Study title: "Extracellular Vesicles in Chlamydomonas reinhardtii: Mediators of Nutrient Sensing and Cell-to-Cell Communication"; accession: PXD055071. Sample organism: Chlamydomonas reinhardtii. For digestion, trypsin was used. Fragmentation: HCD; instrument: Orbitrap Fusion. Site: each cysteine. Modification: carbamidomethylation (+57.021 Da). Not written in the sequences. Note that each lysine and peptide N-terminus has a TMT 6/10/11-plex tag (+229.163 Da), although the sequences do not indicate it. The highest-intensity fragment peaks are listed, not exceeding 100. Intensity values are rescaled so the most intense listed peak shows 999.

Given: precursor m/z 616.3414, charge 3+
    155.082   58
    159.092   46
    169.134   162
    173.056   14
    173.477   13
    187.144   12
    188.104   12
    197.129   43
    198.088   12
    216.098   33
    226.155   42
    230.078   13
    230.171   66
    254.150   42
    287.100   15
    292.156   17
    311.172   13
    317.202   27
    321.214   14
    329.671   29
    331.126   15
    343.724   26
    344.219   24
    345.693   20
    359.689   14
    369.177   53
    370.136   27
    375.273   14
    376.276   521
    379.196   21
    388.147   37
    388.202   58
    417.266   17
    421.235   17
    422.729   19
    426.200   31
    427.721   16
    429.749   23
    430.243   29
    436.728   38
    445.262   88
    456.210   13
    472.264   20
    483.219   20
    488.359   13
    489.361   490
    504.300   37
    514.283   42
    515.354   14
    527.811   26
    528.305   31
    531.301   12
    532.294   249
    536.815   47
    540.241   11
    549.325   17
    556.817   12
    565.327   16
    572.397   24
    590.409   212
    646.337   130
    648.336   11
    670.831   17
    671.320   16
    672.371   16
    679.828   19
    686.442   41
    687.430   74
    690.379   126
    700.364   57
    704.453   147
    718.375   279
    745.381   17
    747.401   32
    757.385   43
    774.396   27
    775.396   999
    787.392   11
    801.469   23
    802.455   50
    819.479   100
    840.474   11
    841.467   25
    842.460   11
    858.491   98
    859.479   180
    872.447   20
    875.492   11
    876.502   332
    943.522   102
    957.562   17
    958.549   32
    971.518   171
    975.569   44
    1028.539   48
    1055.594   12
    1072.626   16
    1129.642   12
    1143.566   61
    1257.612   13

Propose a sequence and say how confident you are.
SQSWGPVGDNTLK
How sure: near certain

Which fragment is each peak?
int(GP): 155.08
imm(W): 159.09
int(PV-CO): 169.13
int(GD): 173.06
int(QS-CO): 188.10
int(PV): 197.13
int(QS-H2O): 198.09
int(QS): 216.10
int(DN): 230.08
cleaved tag: 230.17
int(GPV): 254.15
int(GDN): 287.10
int(GPVG): 311.17
b(1): 317.20
int(DNT): 331.13
y(4)-H2O^2: 343.72
y(4)-NH3^2: 344.22
int(PVGD): 369.18
y(1): 376.28
int(GDNT): 388.15
a(2): 417.27
y(6)-H2O^2: 429.75
y(6)-NH3^2: 430.24
b(2): 445.26
int(PVGDN): 483.22
y(2): 489.36
a(3): 504.30
b(3)-H2O: 514.28
y(8)-H2O^2: 527.81
y(8)-NH3^2: 528.31
b(3): 532.29
y(8)^2: 536.82
y(9)-NH3^2: 556.82
y(9)^2: 565.33
y(3)-H2O: 572.40
y(3): 590.41
y(4)-H2O: 686.44
y(4)-NH3: 687.43
a(4): 690.38
b(4)-H2O: 700.36
y(4): 704.45
b(4): 718.38
a(5): 747.40
b(5)-H2O: 757.39
b(5): 775.40
y(5)-H2O: 801.47
y(5)-NH3: 802.46
y(5): 819.48
y(6)-H2O: 858.49
y(6)-NH3: 859.48
b(6): 872.45
y(6): 876.50
a(7): 943.52
y(7)-H2O: 957.56
y(7)-NH3: 958.55
b(7): 971.52
y(7): 975.57
b(8): 1028.54
y(8)-NH3: 1055.59
y(8): 1072.63
y(9): 1129.64
b(9): 1143.57
b(10): 1257.61

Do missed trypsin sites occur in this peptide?
None.